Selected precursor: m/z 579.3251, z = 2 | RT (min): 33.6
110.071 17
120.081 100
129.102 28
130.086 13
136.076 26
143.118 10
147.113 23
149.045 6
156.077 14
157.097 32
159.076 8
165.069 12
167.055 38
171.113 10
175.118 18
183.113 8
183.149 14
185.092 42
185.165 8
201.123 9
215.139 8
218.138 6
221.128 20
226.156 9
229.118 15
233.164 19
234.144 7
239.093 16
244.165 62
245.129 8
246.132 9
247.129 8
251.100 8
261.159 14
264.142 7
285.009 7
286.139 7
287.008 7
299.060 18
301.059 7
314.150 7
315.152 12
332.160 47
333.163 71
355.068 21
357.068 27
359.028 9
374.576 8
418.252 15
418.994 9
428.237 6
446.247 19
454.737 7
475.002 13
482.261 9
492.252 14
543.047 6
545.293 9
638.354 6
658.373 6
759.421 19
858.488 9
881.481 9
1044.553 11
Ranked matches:
#1 LN(+0.98)AVTIVSDPK, 99%
PTMs: deamidation on N2 | Elemental formula: C51H88N12O18 | Bond coverage: 8 of 10 | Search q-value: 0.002 | Order not fixed by the main ion series: V7-D9
Ions assigned:
  129.102 y1-H2O
  130.086 y1-NH3
  147.113 y1
  201.123 a2
  226.156 y2-H2O
  229.118 b2
  244.165 y2
  264.142 y5-H2O²⁺
  482.261 b5-H2O
  545.293 y5
  658.373 y6
  759.421 y7
  858.488 y8
  1044.553 y10

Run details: The enzyme used for digestion was trypsin. Instrument and fragmentation method: Q Exactive, HCD.